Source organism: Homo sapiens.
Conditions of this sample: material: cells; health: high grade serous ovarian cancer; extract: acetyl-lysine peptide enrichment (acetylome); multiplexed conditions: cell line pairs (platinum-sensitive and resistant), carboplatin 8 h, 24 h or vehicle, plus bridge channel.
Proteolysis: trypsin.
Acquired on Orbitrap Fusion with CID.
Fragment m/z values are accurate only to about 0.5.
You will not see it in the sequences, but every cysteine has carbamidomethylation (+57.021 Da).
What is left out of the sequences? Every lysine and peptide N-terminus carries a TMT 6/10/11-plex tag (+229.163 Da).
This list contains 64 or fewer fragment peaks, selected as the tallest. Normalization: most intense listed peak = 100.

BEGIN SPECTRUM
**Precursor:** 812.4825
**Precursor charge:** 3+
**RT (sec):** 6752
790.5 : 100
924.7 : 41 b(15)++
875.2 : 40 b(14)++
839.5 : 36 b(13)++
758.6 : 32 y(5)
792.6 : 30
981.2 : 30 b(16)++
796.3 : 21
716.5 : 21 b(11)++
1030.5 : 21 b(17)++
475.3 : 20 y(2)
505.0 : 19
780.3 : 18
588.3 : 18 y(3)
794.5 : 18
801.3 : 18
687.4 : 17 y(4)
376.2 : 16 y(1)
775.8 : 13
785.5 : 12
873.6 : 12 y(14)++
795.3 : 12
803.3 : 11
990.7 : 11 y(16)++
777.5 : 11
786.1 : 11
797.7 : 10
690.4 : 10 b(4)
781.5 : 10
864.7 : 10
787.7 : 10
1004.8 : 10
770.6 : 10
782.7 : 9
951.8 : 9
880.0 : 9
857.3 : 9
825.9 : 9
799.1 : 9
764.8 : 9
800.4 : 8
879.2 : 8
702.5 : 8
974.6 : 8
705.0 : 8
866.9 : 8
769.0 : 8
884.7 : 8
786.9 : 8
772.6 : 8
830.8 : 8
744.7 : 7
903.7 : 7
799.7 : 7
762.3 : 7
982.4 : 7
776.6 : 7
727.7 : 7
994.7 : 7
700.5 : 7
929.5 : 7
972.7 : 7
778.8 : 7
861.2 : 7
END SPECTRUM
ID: ILPHHQNTGGFFVAVLVK
Posterior probability: 0.99
Lower-ranked matches: -
Modified residues: only the fixed ones
Molecular formula: C110[13C]8H185N27[15N]2O26
Precursor mass error: +0.1 ppm
Intensity explained: 35%
Backbone bonds with an ion: 8 of 17
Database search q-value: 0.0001
Protein match: RNA cytosine C(5)-methyltransferase NSUN2 (NSUN2, Q08J23)
Measured neutral mass: 2434.426 Da
Order taken from the database: I1-L2, P3-H4, H5-F11, F12-V13